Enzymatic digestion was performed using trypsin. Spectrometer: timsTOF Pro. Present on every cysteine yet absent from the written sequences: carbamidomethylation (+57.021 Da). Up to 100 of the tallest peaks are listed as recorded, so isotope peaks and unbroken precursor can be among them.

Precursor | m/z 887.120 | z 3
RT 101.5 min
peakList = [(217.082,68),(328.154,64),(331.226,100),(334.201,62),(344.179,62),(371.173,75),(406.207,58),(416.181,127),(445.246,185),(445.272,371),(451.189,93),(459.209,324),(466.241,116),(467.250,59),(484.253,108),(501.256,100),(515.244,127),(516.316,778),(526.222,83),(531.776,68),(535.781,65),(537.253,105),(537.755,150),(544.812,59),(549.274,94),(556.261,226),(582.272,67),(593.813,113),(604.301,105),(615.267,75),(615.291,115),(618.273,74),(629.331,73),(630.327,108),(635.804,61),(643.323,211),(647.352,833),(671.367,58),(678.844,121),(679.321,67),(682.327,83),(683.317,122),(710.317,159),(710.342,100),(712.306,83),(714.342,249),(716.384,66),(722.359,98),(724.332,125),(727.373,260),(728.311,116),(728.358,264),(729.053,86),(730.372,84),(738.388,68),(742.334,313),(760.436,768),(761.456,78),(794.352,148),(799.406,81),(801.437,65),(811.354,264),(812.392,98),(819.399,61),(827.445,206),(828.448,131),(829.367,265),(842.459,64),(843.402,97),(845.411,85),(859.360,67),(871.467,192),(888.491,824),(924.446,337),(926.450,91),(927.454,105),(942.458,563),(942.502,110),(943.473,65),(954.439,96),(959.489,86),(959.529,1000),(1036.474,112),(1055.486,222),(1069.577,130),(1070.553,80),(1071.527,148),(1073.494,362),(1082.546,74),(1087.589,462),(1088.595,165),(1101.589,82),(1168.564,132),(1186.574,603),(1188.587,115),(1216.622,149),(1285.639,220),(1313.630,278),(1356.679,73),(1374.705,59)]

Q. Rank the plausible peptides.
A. TLEDPWSIMLVASEQAQLMANLAK (prob. 99%)

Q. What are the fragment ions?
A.
* 217.08 = int. SE
* 344.18 = b3
* 445.25 = int. SIML
* 445.27 = y4
* 459.21 = b4
* 484.25 = int. PWSI
* 516.32 = y5
* 535.78 = y10-NH3^2+
* 556.26 = b5
* 615.29 = int. PWSIM
* 630.33 = y6-NH3
* 643.32 = y12-H2O^2+
* 647.35 = y6
* 678.84 = y13-H2O^2+
* 714.34 = a6
* 724.33 = b6-H2O
* 742.33 = b6
* 760.44 = y7
* 811.35 = b7-H2O
* 829.37 = b7
* 871.47 = y8-NH3
* 924.45 = b8-H2O
* 942.46 = b8
* 942.50 = y9-NH3
* 959.49 = y18^2+
* 959.53 = y9
* 1055.49 = b9-H2O
* 1070.55 = y10-NH3
* 1073.49 = b9
* 1087.59 = y10
* 1088.60 = y10 M+1
* 1168.56 = b10-H2O
* 1186.57 = b10
* 1216.62 = y11
* 1285.64 = b11
* 1356.68 = b12
* 1374.71 = y13

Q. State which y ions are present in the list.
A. y4, y5, y6, y7, y9, y10, y11, y13 and y18.

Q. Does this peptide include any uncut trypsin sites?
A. No.

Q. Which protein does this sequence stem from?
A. Catechol-O-methyltransferase domain containing 1 (LOC110530609, A0A8C7RX56, Oncorhynchus mykiss), residues 61 to 84; it is shared, with other genes numbering 5.